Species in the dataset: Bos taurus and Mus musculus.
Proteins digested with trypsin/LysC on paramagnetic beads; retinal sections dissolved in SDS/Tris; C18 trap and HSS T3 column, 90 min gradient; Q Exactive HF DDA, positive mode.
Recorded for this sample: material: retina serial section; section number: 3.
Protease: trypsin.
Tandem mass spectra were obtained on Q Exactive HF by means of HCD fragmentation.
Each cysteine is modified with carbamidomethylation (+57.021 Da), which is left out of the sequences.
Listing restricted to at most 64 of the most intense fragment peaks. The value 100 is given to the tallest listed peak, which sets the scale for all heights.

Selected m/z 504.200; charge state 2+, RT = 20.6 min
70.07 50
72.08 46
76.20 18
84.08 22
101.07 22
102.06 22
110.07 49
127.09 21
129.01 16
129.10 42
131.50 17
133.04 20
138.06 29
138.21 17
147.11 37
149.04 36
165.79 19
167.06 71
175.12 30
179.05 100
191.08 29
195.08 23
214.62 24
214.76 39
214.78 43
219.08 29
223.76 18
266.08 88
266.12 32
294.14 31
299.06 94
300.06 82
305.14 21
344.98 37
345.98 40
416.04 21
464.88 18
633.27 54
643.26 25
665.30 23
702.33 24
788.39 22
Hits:
* HQTM(ox)EVSC (firm)
Mods: oxidation on M4
Chemical formula: C38H62N12O16S2
Monoisotopic mass: 1006.3848 Da
Share of listed intensity explained: 27%
Order not fixed by the main ion series: H1-Q2, T3-E5
What each peak is: 72.08 [imm V], 101.07 [imm Q], 102.06 [imm E], 110.07 [imm H], 133.04 [imm C(cam)], 179.05 [y1], 266.08 [y2], 266.12 [b2], 643.26 [b5]